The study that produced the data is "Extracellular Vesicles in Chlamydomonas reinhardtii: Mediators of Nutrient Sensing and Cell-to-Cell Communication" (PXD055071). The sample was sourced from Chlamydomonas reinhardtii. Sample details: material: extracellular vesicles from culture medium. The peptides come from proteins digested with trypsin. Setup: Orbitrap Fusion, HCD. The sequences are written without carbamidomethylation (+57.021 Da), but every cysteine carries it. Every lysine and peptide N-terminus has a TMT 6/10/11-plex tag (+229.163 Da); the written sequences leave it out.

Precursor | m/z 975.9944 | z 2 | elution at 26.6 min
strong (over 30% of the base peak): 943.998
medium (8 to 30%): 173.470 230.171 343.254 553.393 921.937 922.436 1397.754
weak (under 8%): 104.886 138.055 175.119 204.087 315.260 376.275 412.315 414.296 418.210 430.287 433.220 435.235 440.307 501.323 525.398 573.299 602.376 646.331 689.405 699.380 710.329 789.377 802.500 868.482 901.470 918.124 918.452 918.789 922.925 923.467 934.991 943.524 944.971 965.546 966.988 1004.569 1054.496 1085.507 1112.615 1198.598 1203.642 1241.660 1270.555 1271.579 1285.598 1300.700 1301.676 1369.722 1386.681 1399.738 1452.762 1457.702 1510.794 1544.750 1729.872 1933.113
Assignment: ISATSIYFEQM(ox)PYR - very strong
Calculated mass: 1949.9760 Da
Error: -0.9 ppm
Share of listed intensity explained: 56%
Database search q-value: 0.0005
Protein match: Serine hydroxymethyltransferase (shmt, Q8W4V3)
Location: 195-208
Taxon: Chlamydomonas reinhardtii
Stretches of unproven order: I6-Y7, P12-Y13
Peaks accounted for: y1 at 175.119, y3 at 435.235, y5 at 710.329, b1 at 343.254, b2 at 430.287, b3 at 501.323, b4 at 602.376, b5 at 689.405, b7 at 965.546, b8 at 1112.615, b9 at 1241.660, b10 at 1369.722, y3-NH3 at 418.210, y5-CH4SO at 646.331, y7-CH4SO at 922.436, y8-CH4SO at 1085.507, y12-CH4SO at 1457.702, b11-CH4SO at 1452.762, a1 at 315.260, prec-CH4SO++ at 943.998, prec-H2O++ at 966.988, intact tag at 230.171